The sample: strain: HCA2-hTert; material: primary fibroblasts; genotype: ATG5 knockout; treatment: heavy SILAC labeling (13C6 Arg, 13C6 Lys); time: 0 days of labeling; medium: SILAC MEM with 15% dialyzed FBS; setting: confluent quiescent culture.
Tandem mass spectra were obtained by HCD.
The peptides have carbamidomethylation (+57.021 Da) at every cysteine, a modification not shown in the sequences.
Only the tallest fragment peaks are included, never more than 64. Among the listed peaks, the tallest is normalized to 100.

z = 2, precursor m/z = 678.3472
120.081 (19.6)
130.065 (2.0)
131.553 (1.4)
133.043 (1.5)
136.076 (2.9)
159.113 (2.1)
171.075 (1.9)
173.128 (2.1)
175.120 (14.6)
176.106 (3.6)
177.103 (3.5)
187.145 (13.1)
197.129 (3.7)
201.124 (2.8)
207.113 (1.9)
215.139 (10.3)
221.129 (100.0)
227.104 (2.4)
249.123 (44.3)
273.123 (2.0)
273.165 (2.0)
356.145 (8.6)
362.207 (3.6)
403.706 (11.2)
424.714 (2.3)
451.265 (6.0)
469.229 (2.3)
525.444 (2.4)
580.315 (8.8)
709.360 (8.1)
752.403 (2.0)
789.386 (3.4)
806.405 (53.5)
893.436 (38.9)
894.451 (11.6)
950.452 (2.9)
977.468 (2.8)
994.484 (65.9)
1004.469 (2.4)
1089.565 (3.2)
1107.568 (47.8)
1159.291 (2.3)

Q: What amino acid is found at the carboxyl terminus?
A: Arginine, i.e. R.

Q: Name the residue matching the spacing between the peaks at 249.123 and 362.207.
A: The two peaks differ by 113.084; this matches leucine or isoleucine (L/I), residue mass 113.084.

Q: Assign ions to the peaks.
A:
imm F 120.081
imm Y 136.076
y1 175.120
internal LT-28 187.145
internal LT-18 197.129
internal LT 215.139
a2 221.129
internal PE 227.104
b2 249.123
internal PEE 356.145
b3 362.207
y6^2 403.706
y3 451.265
internal PEEL 469.229
y4 580.315
y6 806.405
y7 893.436
y8 994.484
y9-18 1089.565
y9 1107.568

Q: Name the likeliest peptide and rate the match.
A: TFLTSPEELYR (confidence 99%)

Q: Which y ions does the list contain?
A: y1, y3, y4, y6, y7, y8 and y9.

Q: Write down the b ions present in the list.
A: b2 and b3.